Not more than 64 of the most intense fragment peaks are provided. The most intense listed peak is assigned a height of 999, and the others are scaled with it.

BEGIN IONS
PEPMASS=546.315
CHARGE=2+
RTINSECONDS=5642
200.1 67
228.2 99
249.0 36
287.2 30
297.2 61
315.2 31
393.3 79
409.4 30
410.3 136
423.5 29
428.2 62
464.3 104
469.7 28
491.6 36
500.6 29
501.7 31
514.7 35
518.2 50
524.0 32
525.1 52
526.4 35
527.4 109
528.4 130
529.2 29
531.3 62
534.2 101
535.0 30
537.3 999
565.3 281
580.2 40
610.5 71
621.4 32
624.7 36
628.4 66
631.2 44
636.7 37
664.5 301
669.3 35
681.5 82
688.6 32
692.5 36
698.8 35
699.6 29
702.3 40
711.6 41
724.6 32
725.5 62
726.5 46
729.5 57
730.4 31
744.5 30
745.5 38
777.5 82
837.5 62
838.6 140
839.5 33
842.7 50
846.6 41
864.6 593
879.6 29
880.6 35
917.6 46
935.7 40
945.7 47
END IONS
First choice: (cam)-VASLVTAFAR
P(correct): 0.85
Formula: C49H82N14O14
Calculated mass: 1090.6135 Da
Matched intensity: 62%
Backbone bonds with an ion: 7 of 9
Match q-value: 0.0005
Organism: Staphylococcus aureus
Neutral mass: 1090.615 Da
Stretches of unproven order: F8-R10
Identified fragments: {"393.3": "y3", "464.3": "y4", "565.3": "y5", "664.5": "y6", "777.5": "y7", "864.6": "y8", "935.7": "y9", "228.2": "b2", "315.2": "b3", "428.2": "b4", "527.4": "b5", "628.4": "b6", "297.2": "b3-H2O", "410.3": "b4-H2O", "610.5": "b6-H2O", "681.5": "b7-H2O", "200.1": "a2", "287.2": "a3", "537.3": "precursor-H2O++"}

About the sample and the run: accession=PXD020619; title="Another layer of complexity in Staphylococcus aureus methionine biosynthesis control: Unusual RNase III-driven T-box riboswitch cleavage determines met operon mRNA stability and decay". The sample material stems from Staphylococcus aureus subsp. aureus str. Newman. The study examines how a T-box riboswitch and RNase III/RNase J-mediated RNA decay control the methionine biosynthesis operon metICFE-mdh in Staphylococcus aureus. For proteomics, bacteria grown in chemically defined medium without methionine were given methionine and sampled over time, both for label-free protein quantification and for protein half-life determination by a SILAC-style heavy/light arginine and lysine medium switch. Sample conditions: strain: Newman; material: cells; medium: chemically defined medium without methionine; treatment: methionine addition after methionine deprivation; dose: 10 mM methionine; time: 60 min after methionine addition; method: Orbitrap Elite, label-free. Digestion protease: trypsin. Peptides were fragmented with CID. Fragments were measured at unit resolution, so match them within 0.5 m/z.